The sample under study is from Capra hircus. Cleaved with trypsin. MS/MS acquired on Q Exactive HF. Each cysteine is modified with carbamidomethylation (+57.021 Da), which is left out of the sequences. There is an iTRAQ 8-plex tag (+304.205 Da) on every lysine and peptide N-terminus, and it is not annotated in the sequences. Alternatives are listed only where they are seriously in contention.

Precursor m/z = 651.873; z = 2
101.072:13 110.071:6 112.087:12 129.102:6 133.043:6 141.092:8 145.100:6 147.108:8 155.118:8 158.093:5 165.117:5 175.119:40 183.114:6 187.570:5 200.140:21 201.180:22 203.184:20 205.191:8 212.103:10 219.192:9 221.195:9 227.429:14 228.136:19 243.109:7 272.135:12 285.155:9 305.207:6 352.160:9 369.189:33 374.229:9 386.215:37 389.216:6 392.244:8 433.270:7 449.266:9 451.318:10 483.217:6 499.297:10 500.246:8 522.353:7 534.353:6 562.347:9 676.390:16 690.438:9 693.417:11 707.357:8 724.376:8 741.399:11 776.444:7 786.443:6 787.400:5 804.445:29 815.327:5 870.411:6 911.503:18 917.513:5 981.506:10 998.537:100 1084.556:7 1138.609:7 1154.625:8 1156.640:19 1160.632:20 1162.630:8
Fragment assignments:
* 175.119 = y1
* 386.215 = y3
* 499.297 = y4
* 741.399 = y6
* 911.503 = y8
* 392.244 = b1
* 449.266 = b2
* 562.347 = b3
* 676.390 = b4
* 804.445 = b5
* 158.093 = y1-NH3
* 272.135 = y2-NH3
* 369.189 = y3-NH3
* 724.376 = y6-NH3
* 786.443 = b5-H2O
* 534.353 = a3
* 285.155 = int. GLN
* 101.072 = imm Q
* 112.087 = imm R-NH3
Best match: SGLNQIPNR
Match probability: 99%
Other candidates: n/a
Modified residues: only the fixed ones
Chemical formula: C48[13C]7H95N18[15N]O17
Monoisotopic mass: 1301.7359 Da
Explained intensity: 36%
Bonds covered: 7 of 8
Measured neutral mass: 1301.731 Da
Residues the ladder does not order: P7-N8